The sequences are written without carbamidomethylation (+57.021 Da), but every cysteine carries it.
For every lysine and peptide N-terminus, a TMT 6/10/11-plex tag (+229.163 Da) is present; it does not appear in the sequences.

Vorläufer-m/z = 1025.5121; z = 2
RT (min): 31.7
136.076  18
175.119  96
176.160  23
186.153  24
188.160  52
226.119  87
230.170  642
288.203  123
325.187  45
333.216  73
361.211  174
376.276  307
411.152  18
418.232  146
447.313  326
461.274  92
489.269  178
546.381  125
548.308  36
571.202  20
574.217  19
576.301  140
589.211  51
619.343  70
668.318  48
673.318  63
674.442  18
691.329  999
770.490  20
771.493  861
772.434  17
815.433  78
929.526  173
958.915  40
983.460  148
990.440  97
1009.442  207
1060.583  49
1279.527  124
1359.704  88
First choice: MGASDPSDSSDPQVAK, 0.99
Calculated mass: 2049.0090 Da; Precursor error: +0.3 ppm; Explained intensity: 80%; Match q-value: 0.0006
Identified fragments:
376.276 → y1
447.313 → y2
546.381 → y3
674.442 → y4
771.493 → y5
1060.583 → y8
1359.704 → y11
361.211 → b1
418.232 → b2
489.269 → b3
576.301 → b4
691.329 → b5
990.440 → b8
1279.527 → b11
673.318 → b5-H2O
333.216 → a1
461.274 → a3
548.308 → a4
226.119 → internal-PQ
325.187 → internal-PQV
589.211 → internal-PSDSSD
230.170 → intact tag

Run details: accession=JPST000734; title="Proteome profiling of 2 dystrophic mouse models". Species: Mus musculus. Sample conditions: strain: C57BL/6 background; material: tibialis anterior muscle; health: mixed: healthy and Duchenne muscular dystrophy models; time: 80 weeks of age; multiplexed genotypes: wild type, mdx, mdx52 (3 mice each); fraction: IEF fraction 09. For digestion, trypsin was used. Tandem mass spectra were obtained on Q Exactive by means of HCD fragmentation.